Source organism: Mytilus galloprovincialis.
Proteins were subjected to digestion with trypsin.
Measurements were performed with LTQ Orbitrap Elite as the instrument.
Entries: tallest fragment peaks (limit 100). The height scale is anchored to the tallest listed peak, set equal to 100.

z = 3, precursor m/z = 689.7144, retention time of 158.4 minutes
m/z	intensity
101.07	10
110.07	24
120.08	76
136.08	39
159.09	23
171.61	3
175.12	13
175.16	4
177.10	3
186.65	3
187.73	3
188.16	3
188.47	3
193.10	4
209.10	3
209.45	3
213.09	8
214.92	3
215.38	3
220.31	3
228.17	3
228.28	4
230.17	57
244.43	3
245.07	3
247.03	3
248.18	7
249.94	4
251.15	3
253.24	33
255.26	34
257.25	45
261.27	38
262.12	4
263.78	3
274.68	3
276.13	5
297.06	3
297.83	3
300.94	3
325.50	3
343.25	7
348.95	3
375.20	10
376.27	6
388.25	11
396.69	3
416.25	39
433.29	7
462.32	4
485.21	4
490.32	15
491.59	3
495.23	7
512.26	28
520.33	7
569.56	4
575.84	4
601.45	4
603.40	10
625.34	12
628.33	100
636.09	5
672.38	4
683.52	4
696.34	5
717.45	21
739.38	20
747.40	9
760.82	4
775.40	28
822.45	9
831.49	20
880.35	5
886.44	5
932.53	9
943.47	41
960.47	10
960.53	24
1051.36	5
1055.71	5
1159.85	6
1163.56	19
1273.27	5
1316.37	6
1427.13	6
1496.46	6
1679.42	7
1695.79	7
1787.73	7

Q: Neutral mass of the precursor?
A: 2066.121 Da; that is (m/z − 1.00728) times 3.

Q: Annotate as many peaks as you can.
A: 376.27 = y1, 433.29 = y2, 520.33 = y3, 822.45 = y6, 343.25 = b1, 490.32 = b2, 603.40 = b3, 717.45 = b4, 831.49 = b5, 960.53 = b6, 462.32 = a2, 932.53 = a6, 120.08 = F immonium, 159.09 = W immonium, 230.17 = intact tag

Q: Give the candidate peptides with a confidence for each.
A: [+229.1629]-LFINNEWVNSTSGK[+229.1629] - 0.99
Further peaks fit a co-eluting peptide: [+229.1629]-WPDFQGYGFNLHAER, 3+, precursor 689.34. Ions: 175.12 = y1, 375.20 = y3, 512.26 = y4, 625.34 = y5, 628.33 = b3, 739.38 = y6, 775.40 = b4, 886.44 = y7, 943.47 = y8, 960.47 = b6, 1163.56 = y10